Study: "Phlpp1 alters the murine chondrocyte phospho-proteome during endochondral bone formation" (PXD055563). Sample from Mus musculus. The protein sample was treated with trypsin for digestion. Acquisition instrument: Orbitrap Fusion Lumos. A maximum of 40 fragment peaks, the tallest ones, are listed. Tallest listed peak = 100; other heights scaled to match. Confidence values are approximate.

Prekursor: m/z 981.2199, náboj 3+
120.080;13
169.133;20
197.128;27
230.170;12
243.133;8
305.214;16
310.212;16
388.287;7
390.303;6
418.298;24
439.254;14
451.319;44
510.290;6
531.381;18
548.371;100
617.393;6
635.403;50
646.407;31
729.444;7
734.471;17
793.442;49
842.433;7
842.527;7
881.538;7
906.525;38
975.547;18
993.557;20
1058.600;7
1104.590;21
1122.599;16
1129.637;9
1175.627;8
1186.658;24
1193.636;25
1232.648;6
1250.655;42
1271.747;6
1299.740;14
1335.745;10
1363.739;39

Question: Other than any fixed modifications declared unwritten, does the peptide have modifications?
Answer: Yes. To be listed: a TMTpro tag on the N-terminus, oxidation on M4 and a TMTpro tag on K22.

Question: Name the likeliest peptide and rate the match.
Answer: (tmtpro)-LIDM(ox)LSEAGLPVIEATSFVSPK(tmtpro) (99%)

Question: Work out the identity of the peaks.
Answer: 451.319 (y1+) | 548.371 (y2+) | 635.403 (y3+) | 734.471 (y4+) | 881.538 (y5+) | 418.298 (b1+) | 531.381 (b2+) | 646.407 (b3+) | 793.442 (b4+) | 906.525 (b5+) | 993.557 (b6+) | 1122.599 (b7+) | 1193.636 (b8+) | 1250.655 (b9+) | 1363.739 (b10+) | 617.393 (y3-H2O+) | 729.444 (b4-CH4SO+) | 842.527 (b5-CH4SO+) | 1058.600 (b7-CH4SO+) | 1104.590 (b7-H2O+) | 1129.637 (b8-CH4SO+) | 1175.627 (b8-H2O+) | 1186.658 (b9-CH4SO+) | 1232.648 (b9-H2O+) | 1299.740 (b10-CH4SO+) | 390.303 (a1+) | 1335.745 (a10+) | 975.547 (parent-NH3+++) | 169.133 (int PV-CO) | 197.128 (int PV) | 243.133 (int IE) | 310.212 (int LPV) | 439.254 (int PVIE) | 510.290 (int PVIEA) | 120.080 (imm. F) | 305.214 (intact tag)

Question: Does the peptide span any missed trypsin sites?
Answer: It has none.

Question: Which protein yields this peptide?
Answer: Hydroxymethylglutaryl-CoA lyase, mitochondrial (Hmgcl, P38060), residues 59 to 80.

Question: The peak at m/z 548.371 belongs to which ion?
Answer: m/z 548.371 is due to y2+, that is, the last 2 residues (PK), charge 1+.

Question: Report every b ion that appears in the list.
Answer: b1, b2, b3, b4, b5, b6, b7, b8, b9 and b10.